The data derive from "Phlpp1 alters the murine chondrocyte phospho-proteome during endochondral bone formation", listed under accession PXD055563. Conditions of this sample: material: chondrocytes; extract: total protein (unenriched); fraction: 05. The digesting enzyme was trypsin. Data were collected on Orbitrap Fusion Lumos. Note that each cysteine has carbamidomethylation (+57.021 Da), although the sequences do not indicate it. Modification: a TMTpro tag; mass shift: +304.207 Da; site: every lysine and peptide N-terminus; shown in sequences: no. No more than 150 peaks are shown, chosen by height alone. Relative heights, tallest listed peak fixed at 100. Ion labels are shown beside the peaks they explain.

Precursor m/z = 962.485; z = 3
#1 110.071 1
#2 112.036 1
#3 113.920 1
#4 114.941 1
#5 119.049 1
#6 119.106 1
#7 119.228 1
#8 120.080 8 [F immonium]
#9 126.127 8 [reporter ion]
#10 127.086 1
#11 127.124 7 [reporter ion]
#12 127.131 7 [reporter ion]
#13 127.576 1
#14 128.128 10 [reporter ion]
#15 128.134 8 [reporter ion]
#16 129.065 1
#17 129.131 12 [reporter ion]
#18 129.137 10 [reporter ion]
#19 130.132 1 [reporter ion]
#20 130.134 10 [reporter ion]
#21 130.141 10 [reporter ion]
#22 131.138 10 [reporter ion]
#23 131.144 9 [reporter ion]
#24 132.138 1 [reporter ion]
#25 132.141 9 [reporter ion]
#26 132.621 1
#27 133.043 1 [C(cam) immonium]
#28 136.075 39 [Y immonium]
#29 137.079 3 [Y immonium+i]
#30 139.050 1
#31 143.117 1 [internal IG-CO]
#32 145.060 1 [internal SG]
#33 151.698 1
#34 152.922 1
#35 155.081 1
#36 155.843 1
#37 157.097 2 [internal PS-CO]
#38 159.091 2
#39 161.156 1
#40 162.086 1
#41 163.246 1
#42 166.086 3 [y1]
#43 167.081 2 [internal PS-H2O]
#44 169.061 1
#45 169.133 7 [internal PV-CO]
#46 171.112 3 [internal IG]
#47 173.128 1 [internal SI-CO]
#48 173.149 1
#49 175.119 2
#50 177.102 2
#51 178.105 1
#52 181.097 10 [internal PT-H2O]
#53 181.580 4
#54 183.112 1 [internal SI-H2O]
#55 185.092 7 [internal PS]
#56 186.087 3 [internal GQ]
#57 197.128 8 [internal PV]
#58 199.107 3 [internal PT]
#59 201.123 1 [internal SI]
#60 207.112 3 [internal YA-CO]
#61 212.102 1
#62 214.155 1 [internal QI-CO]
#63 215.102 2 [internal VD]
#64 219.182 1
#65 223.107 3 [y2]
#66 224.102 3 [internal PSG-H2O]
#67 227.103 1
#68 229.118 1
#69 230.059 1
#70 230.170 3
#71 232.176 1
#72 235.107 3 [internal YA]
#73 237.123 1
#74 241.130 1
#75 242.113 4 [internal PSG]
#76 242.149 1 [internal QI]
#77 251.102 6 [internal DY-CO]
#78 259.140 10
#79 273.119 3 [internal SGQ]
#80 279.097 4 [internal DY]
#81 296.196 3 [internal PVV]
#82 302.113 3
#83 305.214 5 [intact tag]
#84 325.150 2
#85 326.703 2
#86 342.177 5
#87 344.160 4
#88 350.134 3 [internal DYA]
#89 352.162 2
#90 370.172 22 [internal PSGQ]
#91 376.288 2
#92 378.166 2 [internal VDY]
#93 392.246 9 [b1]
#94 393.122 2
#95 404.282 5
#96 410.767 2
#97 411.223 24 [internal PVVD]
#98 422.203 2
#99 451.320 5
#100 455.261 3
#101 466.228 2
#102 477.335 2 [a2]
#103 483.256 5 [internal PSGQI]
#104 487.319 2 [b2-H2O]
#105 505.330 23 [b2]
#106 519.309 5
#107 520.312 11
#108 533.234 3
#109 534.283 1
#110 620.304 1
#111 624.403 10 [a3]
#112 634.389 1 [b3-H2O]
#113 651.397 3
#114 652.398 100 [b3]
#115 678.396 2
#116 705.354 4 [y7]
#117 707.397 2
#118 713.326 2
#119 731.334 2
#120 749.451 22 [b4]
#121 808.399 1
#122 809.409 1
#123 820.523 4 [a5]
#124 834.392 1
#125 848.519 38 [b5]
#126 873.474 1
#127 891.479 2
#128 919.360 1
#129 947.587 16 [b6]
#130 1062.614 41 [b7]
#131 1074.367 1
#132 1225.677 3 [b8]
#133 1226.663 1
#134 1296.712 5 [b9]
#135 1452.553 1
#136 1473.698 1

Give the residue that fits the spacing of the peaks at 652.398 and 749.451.
A gap of 97.053 fits proline (P), residue mass 97.053.

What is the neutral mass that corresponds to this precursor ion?
Computed: 2884.433 Da. Method: (m/z − 1.00728) × 3.

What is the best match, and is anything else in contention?
SLFPVVDYAYCSIPTYPSGQIGF
Est. probability: 99%